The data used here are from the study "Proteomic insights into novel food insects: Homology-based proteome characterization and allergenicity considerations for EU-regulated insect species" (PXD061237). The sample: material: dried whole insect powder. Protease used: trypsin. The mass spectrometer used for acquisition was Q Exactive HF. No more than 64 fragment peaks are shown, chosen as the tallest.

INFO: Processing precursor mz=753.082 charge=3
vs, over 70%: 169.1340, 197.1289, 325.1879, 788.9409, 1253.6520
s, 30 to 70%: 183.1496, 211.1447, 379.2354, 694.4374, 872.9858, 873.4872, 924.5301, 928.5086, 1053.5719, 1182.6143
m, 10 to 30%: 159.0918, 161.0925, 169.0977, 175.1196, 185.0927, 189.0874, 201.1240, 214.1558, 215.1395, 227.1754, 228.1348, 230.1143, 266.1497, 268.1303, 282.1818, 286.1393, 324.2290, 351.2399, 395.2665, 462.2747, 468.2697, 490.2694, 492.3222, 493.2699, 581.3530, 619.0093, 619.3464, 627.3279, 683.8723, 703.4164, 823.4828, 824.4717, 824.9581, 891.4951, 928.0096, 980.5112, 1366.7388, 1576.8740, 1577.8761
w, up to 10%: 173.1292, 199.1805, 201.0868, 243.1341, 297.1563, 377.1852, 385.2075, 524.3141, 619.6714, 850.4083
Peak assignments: 175.1196 (y1 +R), 468.2697 (y3 +H[Carbamidomethyl]V), 581.3530 (y4 +I), 694.4374 (y5 +I), 823.4828 (y6 +E), 924.5301 (y7 +T), 1053.5719 (y8 +E), 1182.6143 (y9 +E), 1253.6520 (y10 +A), 627.3279 (y10++), 1366.7388 (y11 +I), 683.8723 (y11++), 1576.8740 (y13 +PL), 788.9409 (y13++), 872.9858 (y15++ +PA), 189.0874 (b2 +TS), 286.1393 (b3 +P), 385.2075 (b4 +V), 891.4951 (b9), 928.0096 (y16-H2O++), 928.5086 (y16-NH3++), 268.1303 (b3-H2O), 873.4872 (b9-H2O), 161.0925 (a2), 169.0977 (int(PA)), 169.1340 (int(PV-CO)), 183.1496 (int(PL-CO)), 185.0927 (int(SP)), 197.1289 (int(PV)), 199.1805 (int(LI-CO)), 201.0868 (int(AE)), 211.1447 (int(PL)), 215.1395 (int(EI-CO)), 227.1754 (int(LI)), 228.1348 (int(VQ)), 243.1341 (int(EI)), 266.1497 (int(PAP)), 282.1818 (int(APL)), 297.1563 (int(QPA)), 324.2290 (int(PLI)), 325.1879 (int(PVQ)), 379.2354 (int(PAPL)), 395.2665 (int(APLI)), 492.3222 (int(PAPLI)), 1577.8761 (y13 13C)
Proposed sequence: TSPVQPAPLIAEETEIIH[Carbamidomethyl]VR
Confidence: leaning, 75%
Observed mass: 2256.224 Da